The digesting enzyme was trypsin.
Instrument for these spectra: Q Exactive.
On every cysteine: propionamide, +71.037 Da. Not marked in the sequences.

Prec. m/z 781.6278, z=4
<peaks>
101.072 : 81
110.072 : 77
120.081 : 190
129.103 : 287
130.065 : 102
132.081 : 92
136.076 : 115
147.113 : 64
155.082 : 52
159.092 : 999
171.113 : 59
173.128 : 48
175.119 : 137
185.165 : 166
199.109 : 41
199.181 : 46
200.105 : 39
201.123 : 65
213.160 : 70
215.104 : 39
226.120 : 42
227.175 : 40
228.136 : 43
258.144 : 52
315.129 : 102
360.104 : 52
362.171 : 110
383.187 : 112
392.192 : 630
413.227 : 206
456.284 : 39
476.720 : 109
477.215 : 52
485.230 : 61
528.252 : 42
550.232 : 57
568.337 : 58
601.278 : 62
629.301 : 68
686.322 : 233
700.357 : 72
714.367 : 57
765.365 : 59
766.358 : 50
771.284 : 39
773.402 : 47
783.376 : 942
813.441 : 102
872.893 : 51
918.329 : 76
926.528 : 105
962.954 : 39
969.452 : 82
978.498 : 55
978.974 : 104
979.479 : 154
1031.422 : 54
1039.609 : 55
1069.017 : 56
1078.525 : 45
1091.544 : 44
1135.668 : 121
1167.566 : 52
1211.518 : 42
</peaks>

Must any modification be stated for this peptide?
No, nothing to report.

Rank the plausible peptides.
LVKDEDIIIFTADHGCDPTWPGTDHTR
Probability: 0.99
Runners-up: none close

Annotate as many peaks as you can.
110.072 -> imm. H, 120.081 -> imm. F, 155.082 -> internal PG, 159.092 -> imm. W, 171.113 -> internal PT-CO, 175.119 -> y1, 185.165 -> a2, 199.109 -> internal PT, 199.181 -> internal II-CO, 213.160 -> b2, 227.175 -> internal II, 360.104 -> internal DED, 383.187 -> y7-H2O 2+, 392.192 -> y7 2+, 413.227 -> y3, 456.284 -> b4, 476.720 -> y8-NH3 2+, 485.230 -> y8 2+, 528.252 -> y4, 629.301 -> y5, 686.322 -> y6, 700.357 -> b6, 765.365 -> y7-H2O, 766.358 -> y7-NH3, 783.376 -> y7, 813.441 -> b7, 926.528 -> b8, 969.452 -> y8, 978.974 -> b17 2+, 979.479 -> b17 2+ M+1, 1039.609 -> b9, 1069.017 -> b19-H2O 2+, 1167.566 -> y10

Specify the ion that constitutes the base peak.
That peak, m/z 159.092, is imm. W: the immonium ion of tryptophan.

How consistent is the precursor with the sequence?
From the calculated m/z, 781.6265, an error of +1.7 ppm follows.

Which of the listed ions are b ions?
b2, b4, b6, b7, b8, b9 and b17.

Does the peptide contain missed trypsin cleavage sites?
The count is 1, after K3.